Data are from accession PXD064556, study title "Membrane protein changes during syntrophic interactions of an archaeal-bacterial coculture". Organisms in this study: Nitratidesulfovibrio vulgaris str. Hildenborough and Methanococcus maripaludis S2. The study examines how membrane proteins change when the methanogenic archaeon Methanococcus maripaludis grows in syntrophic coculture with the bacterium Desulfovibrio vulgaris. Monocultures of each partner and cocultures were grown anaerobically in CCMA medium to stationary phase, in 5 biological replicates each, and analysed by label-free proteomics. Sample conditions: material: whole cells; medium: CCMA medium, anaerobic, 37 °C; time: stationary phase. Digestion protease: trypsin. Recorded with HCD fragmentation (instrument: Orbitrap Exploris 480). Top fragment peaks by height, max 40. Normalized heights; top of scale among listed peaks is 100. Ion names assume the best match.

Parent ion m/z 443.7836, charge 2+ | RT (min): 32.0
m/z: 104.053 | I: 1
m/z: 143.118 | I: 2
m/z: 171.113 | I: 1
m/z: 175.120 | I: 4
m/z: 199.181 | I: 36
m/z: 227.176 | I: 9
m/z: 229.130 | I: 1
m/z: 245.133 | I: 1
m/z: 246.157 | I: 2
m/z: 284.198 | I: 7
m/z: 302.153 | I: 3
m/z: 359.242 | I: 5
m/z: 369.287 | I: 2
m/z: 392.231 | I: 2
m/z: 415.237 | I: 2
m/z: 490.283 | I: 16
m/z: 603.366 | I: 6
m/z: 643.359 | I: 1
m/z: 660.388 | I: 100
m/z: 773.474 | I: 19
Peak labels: y1+ (175.120), y2+ (246.157), y3+ (359.242), y4+ (490.283), y5+ (603.366), y6+ (660.388), y7+ (773.474), b2+ (227.176), b3+ (284.198), y2-NH3+ (229.130), y6-NH3+ (643.359), a2+ (199.181), int. LG-CO (143.118), int. LG (171.113), int. LM (245.133), int. GLM (302.153), int. LGLM (415.237), M immonium (104.053)
Sequence: LLGLMIAR [0.99]
Error: +6.4 ppm; Intensity explained: 98%; Bonds covered: 7 of 7; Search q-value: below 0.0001; Protein's organism: Nitratidesulfovibrio vulgaris; Order not shown by the fragments: none